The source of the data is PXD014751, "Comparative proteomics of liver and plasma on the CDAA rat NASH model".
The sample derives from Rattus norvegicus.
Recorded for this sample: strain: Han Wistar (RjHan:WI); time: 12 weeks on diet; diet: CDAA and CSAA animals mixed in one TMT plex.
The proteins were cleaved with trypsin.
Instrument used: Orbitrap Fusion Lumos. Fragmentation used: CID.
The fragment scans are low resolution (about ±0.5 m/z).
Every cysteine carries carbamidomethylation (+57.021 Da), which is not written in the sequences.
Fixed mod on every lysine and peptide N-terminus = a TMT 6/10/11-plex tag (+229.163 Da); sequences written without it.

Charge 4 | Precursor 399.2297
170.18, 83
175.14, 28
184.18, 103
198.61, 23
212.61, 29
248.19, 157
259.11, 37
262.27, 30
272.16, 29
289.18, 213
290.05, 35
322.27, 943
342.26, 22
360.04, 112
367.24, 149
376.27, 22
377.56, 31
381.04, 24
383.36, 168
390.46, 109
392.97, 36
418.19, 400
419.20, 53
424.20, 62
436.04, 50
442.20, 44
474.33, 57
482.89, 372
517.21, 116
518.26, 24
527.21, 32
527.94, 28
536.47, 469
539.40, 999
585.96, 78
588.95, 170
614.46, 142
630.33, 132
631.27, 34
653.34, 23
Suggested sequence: HGVGRIDIVENR 0.99
Modifications: only the fixed ones
Elemental formula: C65[13C]4H117N22[15N]O20
Calculated mass: 1592.8950 Da
Precursor mass error: -3.3 ppm
Cleavages seen: 8 of 11
Species: Rattus norvegicus
Observed mass: 1592.890 Da
Residues whose order the peaks leave open: G4-D7
Peak assignments: y1 at 175.14 | y2 at 289.18 | y3 at 418.19 | y4 at 517.21 | y4^2 at 259.11 | y5 at 630.33 | y9^2 at 536.47 | y10^2 at 585.96 | y11^2 at 614.46 | b1 at 367.24 | b1^2 at 184.18 | b2 at 424.20 | b2^2 at 212.61 | b7^2 at 482.89 | b7^3 at 322.27 | b8^2 at 539.40 | b9^2 at 588.95 | b10^2 at 653.34 | y2-NH3 at 272.16 | y3+i at 419.20 | y4+i at 518.26 | y5+i at 631.27